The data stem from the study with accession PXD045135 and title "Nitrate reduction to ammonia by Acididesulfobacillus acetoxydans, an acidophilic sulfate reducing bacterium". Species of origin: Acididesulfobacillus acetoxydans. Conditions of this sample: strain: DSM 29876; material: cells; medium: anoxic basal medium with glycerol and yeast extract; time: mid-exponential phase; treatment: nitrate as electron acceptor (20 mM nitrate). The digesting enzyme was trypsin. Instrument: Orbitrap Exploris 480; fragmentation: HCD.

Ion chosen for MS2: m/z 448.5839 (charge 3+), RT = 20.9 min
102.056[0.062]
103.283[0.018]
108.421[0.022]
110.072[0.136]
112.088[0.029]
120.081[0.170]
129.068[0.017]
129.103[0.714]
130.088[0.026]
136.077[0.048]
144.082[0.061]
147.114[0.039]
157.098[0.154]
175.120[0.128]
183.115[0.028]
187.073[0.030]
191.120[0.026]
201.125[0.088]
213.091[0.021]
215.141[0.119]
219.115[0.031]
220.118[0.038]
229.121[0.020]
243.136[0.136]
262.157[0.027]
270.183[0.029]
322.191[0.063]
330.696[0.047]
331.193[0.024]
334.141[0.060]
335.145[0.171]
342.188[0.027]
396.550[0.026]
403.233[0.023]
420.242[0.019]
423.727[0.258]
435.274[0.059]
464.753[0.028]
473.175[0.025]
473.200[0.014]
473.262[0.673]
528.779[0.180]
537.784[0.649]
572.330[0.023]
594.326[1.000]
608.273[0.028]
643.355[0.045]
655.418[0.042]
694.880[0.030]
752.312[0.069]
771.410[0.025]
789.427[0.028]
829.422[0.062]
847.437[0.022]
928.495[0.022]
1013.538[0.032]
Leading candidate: GVLEVGEESLRR
Probability: 99%
Chemical formula: C56H98N18O20
Calculated mass: 1342.7205 Da
Precursor mass error: +7.0 ppm
Intensity explained: 76%
Backbone bonds with an ion: 7 of 11
Protein match: Na+/Pi-cotransporter protein (DEACI_1305, A0A8S0WF42)
Protein positions: 345-356
Protein's organism: Acididesulfobacillus acetoxydans
What each peak is: 102.06 = immonium E | 112.09 = immonium R-NH3 | 129.10 = a2 | 157.10 = b2 | 175.12 = y1 | 183.12 = SL-H2O internal | 187.07 = GE internal | 201.13 = SL internal | 215.14 = LE-CO internal | 229.12 = EV internal | 243.14 = LE internal | 270.18 = b3 | 330.70 = y5^2+ | 423.73 = y7^2+ | 464.75 = y8-NH3^2+ | 473.26 = y8^2+ | 528.78 = y9-H2O^2+ | 537.78 = y9^2+ | 594.33 = y10^2+ | 643.36 = y5-NH3 | 771.41 = y6-H2O | 789.43 = y6 | 829.42 = y7-NH3 | 928.50 = y8-NH3